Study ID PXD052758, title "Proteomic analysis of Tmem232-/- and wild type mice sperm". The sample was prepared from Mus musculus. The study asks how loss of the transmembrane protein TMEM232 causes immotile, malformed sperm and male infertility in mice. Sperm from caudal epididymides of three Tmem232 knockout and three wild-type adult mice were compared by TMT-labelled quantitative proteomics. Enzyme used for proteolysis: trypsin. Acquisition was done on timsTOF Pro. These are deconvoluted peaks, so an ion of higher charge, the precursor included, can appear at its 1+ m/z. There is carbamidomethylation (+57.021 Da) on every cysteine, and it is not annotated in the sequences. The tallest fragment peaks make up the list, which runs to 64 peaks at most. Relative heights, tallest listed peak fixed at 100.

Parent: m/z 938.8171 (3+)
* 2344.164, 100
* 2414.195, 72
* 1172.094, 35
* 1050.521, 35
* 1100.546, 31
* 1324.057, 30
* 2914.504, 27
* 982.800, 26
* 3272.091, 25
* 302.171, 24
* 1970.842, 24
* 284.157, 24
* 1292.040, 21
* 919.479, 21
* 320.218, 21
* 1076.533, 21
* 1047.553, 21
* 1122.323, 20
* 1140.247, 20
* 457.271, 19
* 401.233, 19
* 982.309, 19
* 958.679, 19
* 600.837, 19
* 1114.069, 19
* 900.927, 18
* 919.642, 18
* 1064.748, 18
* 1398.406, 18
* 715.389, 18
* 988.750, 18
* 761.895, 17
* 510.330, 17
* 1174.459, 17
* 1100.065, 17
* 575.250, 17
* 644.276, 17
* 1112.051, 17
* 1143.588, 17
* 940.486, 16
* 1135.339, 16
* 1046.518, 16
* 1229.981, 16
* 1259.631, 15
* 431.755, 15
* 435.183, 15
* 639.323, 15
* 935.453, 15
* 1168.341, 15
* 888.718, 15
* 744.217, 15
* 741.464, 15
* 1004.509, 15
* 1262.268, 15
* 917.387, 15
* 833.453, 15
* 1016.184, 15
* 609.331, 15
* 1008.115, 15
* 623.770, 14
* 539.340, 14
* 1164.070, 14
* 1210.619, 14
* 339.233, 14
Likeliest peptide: STLVAGSVVMAFEEVCPDRIDLIHR
Confidence: 0.90
Next best: none close
Modifications: only the fixed ones
Monoisotopic mass: 2813.4204 Da
Precursor mass error: +3.2 ppm
Bonds covered: 8 of 24
Protein's organism: Mus musculus
Observed mass: 2813.429 Da
Order taken from the database: S1-L3, V9-M10, A11-E13, E14-R25
Identified fragments:
| m/z | ion |
|---|---|
| 761.895 | y(12)++ |
| 935.453 | y(15)++ |
| 1050.521 | y(17)++ |
| 1100.065 | y(18)++ |
| 1143.588 | y(19)++ |
| 1172.094 | y(20)++ |
| 2414.195 | y(21) |
| 302.171 | b(3) |
| 401.233 | b(4) |
| 715.389 | b(8) |
| 639.323 | y(10)-NH3++ |
| 284.157 | b(3)-H2O |